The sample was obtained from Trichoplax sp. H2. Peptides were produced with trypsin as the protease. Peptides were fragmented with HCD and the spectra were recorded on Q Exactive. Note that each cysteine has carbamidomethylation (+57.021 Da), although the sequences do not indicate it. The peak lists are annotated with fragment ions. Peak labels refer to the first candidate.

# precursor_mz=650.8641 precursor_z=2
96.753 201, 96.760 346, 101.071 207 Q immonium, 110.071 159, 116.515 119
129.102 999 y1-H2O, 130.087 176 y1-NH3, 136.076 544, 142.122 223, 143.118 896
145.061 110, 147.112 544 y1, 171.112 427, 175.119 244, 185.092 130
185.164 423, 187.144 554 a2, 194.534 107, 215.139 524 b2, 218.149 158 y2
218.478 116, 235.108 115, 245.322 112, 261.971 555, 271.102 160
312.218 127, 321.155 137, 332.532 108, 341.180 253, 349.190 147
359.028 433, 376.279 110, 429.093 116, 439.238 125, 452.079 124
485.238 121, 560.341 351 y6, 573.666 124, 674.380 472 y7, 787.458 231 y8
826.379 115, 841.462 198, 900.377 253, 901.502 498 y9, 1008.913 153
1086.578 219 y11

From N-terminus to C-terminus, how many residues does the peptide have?
Its length is 13 residues.

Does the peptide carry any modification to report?
No reportable modification.

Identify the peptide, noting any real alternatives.
ITGQNLNAGLTAK, probability 99%

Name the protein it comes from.
Sema domain-containing protein (TRIADDRAFT_56943, B3RWZ9, Trichoplax adhaerens), residues 876 to 888.

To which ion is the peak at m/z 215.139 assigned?
At m/z 215.139: b2, corresponding to the first 2 residues (IT), charge 1+.

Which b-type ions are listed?
b2.